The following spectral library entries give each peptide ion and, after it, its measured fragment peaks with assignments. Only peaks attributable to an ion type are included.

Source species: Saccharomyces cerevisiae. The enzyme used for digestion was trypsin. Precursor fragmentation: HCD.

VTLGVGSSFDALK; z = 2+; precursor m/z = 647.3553
824.420 <999> y8
129.103 <529> y1-H2O
980.505 <503> y10
120.081 <260> F immonium
147.114 <246> y1
680.364 <199> y6
260.198 <147> y2
446.263 <143> y4
331.236 <130> y3
593.328 <115> y5
130.087 <96> y1-NH3
272.161 <81> int. TLG
296.201 <62> b3-H2O
254.150 <61> int. TLG-H2O
Chance of being right: 90%